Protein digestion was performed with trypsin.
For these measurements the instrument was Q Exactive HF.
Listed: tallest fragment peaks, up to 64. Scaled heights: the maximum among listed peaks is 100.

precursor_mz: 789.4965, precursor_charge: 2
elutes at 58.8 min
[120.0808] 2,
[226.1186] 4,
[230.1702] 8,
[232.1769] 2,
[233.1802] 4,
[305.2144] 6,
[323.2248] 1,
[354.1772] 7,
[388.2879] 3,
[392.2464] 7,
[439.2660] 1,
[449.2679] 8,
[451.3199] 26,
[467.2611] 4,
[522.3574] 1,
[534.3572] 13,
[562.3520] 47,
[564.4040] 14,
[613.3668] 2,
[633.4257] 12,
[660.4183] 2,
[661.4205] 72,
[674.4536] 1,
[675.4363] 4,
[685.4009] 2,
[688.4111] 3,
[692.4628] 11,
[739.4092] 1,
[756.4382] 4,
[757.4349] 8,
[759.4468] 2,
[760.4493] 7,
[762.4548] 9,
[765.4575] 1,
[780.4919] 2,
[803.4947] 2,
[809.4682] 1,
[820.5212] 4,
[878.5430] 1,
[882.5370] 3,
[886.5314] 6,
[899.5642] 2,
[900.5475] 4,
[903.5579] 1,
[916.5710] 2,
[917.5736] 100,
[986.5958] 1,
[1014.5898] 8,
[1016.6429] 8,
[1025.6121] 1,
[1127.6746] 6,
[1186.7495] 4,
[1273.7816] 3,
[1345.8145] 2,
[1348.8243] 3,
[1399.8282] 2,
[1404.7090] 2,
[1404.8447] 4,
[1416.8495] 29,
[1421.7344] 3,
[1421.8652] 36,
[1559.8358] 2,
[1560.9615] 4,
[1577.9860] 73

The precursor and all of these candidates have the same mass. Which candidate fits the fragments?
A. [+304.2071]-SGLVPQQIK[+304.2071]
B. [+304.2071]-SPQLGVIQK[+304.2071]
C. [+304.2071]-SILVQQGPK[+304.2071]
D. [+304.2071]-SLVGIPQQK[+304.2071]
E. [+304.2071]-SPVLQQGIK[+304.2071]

[+304.2071]-SGLVPQQIK[+304.2071] (A).

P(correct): 99%
Peak assignments: int(PQ) at 226.1186, tag ion at 305.2144, int(PQQ) at 354.1772, b1 at 392.2464, b2 at 449.2679, y1 at 451.3199, int(PQQI) at 467.2611, a3 at 534.3572, b3 at 562.3520, y2 at 564.4040, a4 at 633.4257, b4 at 661.4205, y3-H2O at 674.4536, y3-NH3 at 675.4363, y3 at 692.4628, precursor-H2O++ at 780.4919, y4-NH3 at 803.4947, y4 at 820.5212, b6 at 886.5314, y5-NH3 at 900.5475, y5 at 917.5736, a7 at 986.5958, b7 at 1014.5898, y6 at 1016.6429, b8 at 1127.6746, y8 at 1186.7495, precursor at 1577.9860